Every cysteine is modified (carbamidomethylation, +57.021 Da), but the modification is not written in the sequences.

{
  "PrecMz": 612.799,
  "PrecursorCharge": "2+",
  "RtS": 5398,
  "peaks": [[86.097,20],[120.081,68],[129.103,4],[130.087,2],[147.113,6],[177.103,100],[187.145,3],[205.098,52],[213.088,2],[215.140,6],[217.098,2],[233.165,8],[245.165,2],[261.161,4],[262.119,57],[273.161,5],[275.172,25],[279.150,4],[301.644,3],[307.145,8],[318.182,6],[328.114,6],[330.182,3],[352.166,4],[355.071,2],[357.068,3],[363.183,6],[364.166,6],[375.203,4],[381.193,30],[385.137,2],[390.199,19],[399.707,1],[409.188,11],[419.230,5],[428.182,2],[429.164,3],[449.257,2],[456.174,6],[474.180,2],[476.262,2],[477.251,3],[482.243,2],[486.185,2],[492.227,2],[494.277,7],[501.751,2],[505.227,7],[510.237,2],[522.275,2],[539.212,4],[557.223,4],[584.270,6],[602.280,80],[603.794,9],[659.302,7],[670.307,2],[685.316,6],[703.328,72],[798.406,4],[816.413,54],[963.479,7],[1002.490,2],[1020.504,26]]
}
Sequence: GFGFITPDDGAK, 99%
Formula: C56H81N13O18
Calculated monoisotopic mass: 1223.5823 Da
Matched intensity: 90%
Bond coverage: 9 of 11
Neutral mass: 1223.583 Da
Residues whose order the peaks leave open: G1-F2, G10-A11
Fragment assignments:
| m/z | ion |
|---|---|
| 177.103 | a2 |
| 602.280 | y6 |
| 703.328 | y7 |
| 120.081 | immonium F |
| 262.119 | b3 |
| 816.413 | y8 |
| 205.098 | b2 |
| 381.193 | a4 |
| 1020.504 | y10 |
| 275.172 | y3 |
| 86.097 | immonium L/I |
| 390.199 | y4 |
| 409.188 | b4 |
| 603.794 | parent-H2O++ |
| 233.165 | int FI-CO |
| 963.479 | y9 |
| 494.277 | a5 |
| 505.227 | y5 |
| 328.114 | int PDD |
| 215.140 | int IT |
| 584.270 | y6-H2O |
| 456.174 | int PDDGA |
| 318.182 | int GFI |
| 147.113 | y1 |
| 685.316 | y7-H2O |
| 419.230 | int GFIT |
| 352.166 | y7++ |
| 798.406 | y8-H2O |
| 129.103 | y1-H2O |
| 261.161 | int FI |
| 187.145 | int IT-CO |
| 301.644 | y6++ |
| 429.164 | int TPDD |
| 385.137 | int PDDG |
| 130.087 | y1-NH3 |
| 482.243 | y9++ |
| 1002.490 | y10-H2O |
| 501.751 | y10-H2O++ |
| 522.275 | b5 |
| 213.088 | int PD |
| 399.707 | y8-H2O++ |

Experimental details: The proteins had been digested by trypsin. Measurements were performed with Q Exactive as the instrument.